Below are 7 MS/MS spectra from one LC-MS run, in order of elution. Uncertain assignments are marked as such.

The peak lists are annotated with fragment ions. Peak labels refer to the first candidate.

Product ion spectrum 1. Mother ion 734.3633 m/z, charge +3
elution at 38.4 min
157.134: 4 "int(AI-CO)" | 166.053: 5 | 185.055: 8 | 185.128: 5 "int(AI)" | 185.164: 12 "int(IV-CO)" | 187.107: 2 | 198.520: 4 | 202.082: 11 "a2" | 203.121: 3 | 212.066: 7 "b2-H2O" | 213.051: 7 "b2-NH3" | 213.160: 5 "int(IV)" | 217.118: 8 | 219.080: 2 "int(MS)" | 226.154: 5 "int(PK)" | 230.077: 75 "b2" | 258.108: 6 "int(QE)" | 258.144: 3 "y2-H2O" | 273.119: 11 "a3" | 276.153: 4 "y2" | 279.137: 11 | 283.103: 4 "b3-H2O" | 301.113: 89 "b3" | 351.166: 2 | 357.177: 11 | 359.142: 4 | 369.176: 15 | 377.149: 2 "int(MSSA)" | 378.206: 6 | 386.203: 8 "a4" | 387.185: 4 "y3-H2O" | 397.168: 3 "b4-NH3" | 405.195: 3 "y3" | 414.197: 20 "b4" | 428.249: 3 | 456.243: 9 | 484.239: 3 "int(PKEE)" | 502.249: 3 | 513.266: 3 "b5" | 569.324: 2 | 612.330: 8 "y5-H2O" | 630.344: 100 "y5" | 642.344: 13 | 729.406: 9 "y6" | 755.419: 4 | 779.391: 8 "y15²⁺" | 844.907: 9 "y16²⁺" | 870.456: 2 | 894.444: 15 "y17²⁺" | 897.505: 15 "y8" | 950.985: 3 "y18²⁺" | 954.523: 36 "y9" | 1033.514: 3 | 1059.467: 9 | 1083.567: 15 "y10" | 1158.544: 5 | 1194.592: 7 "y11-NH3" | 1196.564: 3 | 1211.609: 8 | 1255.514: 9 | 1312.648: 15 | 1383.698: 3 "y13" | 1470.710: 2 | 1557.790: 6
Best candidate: NN[+0.9840]AIVMSSATQEGPAVPKEEK - favoured; N[+0.9840]NAIVMSSATQEGPAVPKEEK - outside chance

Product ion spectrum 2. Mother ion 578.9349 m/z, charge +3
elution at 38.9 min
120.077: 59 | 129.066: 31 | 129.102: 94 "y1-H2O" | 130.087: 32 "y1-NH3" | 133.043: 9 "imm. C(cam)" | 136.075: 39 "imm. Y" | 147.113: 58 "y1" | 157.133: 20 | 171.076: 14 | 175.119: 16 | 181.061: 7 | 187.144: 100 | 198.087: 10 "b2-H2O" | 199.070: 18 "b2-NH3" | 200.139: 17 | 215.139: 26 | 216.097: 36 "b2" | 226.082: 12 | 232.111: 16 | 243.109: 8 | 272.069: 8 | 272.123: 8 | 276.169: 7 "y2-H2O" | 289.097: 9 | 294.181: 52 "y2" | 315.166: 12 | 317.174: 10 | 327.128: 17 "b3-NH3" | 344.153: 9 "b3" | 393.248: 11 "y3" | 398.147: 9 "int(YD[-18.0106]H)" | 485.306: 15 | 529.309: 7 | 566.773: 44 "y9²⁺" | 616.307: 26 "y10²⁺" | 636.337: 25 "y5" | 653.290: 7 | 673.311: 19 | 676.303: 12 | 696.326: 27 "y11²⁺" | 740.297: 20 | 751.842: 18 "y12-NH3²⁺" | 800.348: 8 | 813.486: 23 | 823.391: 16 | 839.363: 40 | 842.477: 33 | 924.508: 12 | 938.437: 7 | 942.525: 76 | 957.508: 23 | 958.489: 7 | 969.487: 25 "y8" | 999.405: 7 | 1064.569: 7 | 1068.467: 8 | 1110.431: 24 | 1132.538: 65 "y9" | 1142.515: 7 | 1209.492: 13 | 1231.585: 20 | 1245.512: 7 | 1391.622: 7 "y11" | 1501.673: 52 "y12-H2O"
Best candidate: TNQC[+57.0215]VYD[-18.0106]HVNEVFK - probable
Modified residues: carbamidomethylation on C4 and dehydration on D7 | Monoisotopic mass: 1733.7832 Da | Share of listed intensity explained: 47% | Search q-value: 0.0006

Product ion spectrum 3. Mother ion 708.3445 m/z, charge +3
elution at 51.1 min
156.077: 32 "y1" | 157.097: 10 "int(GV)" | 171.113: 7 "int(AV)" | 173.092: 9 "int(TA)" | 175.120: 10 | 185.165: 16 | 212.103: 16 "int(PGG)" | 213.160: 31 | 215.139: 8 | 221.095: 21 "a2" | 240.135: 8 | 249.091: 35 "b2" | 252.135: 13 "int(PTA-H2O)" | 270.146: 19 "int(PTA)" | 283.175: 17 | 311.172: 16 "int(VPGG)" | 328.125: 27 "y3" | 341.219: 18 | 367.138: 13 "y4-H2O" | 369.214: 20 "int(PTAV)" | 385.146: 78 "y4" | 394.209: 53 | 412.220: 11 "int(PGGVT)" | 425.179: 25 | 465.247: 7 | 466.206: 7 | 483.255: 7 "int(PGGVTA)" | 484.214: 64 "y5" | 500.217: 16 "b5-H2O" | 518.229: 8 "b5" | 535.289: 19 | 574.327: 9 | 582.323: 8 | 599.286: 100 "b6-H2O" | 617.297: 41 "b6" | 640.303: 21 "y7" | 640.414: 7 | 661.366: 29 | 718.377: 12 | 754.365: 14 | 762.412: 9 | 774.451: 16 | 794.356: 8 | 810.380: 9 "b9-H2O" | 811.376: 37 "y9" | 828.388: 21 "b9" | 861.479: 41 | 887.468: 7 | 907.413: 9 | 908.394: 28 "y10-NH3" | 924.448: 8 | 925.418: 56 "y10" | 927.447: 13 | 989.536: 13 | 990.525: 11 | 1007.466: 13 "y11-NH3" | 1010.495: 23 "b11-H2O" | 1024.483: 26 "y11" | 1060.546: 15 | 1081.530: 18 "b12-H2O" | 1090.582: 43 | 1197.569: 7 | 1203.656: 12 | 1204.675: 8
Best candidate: M[+15.9949]TPTAVPGGVTAVNGNGVVGN[+0.9840]GH - probable
Modified residues: oxidation on M1 and deamidation on N21 | Monoisotopic mass: 2122.0113 Da | Share of listed intensity explained: 61% | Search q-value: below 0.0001

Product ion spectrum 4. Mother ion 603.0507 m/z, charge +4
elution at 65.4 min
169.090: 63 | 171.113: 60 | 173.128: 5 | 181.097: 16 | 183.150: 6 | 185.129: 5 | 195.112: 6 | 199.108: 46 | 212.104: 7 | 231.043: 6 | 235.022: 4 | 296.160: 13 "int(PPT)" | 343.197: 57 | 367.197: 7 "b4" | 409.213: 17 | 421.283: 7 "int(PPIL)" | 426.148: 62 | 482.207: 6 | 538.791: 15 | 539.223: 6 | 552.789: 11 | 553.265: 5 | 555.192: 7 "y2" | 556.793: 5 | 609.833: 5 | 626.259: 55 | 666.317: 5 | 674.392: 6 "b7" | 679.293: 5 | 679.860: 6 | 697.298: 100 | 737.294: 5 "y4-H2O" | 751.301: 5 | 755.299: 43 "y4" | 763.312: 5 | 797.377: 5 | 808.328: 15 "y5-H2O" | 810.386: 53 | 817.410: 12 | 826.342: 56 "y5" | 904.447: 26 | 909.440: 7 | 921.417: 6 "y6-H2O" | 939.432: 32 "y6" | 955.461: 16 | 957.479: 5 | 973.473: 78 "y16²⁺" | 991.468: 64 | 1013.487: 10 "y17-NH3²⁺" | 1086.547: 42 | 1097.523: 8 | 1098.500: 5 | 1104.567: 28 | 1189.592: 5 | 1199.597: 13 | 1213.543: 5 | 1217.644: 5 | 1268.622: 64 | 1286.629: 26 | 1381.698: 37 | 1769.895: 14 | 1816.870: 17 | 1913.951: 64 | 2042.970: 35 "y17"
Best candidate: APPTPPILSGHDSSIIASIC[+305.0682]K - uncertain

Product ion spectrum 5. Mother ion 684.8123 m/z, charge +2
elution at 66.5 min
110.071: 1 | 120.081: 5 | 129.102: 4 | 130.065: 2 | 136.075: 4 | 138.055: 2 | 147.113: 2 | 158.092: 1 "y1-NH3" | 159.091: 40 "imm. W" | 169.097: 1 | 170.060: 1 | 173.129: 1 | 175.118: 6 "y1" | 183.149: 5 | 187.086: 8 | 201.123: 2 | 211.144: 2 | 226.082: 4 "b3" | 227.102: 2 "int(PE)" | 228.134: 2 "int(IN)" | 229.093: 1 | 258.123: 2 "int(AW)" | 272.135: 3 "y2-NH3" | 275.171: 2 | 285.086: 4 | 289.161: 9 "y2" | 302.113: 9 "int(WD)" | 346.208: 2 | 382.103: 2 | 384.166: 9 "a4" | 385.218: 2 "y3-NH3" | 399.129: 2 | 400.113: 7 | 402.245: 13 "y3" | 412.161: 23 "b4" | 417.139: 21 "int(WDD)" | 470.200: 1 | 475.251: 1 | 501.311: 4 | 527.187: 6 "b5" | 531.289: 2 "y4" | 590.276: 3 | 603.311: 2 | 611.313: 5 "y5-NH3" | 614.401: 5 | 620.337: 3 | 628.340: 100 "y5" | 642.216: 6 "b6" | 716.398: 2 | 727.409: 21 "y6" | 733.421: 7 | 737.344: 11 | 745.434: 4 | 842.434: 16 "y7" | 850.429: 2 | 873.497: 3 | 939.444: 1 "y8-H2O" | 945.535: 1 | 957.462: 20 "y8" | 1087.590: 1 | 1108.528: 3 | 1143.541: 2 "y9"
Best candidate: GN[-17.0265]AWDDVPEINR - favoured

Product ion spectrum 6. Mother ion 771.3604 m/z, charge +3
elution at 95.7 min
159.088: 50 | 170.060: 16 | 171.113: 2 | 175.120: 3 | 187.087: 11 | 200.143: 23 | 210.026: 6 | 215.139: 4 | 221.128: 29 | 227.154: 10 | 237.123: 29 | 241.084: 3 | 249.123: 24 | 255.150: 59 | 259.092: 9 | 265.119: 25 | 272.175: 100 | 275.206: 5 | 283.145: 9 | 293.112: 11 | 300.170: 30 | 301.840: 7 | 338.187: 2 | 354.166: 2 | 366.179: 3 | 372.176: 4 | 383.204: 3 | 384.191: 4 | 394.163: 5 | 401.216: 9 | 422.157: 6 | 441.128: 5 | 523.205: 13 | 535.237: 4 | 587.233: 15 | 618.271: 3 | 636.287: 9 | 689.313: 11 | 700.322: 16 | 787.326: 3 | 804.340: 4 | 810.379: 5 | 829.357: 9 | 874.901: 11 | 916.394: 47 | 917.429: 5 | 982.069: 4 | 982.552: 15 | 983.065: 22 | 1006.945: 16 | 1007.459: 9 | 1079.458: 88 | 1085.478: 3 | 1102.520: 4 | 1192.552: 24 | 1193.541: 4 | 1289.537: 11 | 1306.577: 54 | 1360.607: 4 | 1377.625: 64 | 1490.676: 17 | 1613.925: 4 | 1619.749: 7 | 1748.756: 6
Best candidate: no peptide assigned

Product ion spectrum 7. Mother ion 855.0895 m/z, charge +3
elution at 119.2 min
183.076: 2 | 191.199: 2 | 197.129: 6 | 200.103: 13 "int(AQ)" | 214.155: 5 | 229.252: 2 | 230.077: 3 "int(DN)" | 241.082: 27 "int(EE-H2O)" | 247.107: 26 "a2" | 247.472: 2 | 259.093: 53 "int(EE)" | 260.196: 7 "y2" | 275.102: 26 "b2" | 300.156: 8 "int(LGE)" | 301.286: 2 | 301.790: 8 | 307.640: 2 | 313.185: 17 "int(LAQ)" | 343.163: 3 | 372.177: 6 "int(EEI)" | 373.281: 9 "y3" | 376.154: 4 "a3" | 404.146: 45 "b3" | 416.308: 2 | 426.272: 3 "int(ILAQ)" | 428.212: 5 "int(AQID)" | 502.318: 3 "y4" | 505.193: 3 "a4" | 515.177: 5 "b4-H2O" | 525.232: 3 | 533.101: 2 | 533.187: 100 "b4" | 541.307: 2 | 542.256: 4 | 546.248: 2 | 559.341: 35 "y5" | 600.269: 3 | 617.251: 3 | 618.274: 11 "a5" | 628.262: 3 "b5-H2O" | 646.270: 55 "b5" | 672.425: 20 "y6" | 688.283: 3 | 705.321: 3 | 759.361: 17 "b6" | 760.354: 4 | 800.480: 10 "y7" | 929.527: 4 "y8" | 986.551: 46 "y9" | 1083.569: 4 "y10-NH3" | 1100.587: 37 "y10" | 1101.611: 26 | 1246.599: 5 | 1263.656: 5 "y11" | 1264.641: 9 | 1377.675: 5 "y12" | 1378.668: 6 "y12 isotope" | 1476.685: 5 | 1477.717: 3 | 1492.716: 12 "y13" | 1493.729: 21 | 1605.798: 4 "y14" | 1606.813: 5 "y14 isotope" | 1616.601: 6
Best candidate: [-18.0106]-EYEEILAQIDNYNGEQLGELIK - favoured

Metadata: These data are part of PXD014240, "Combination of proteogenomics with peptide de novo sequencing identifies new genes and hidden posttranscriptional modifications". Source species: Sordaria macrospora. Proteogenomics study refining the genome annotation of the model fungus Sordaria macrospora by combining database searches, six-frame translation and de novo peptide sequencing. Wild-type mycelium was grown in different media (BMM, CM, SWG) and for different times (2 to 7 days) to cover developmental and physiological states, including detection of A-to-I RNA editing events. Experimental condition: strain: R19027 (wild type); genotype: wild type; genome: PRJNA391581; material: mycelium; time: 7 days; medium: BMM liquid medium; method: trypsin digestion, pH 8. Protein digestion was performed with trypsin.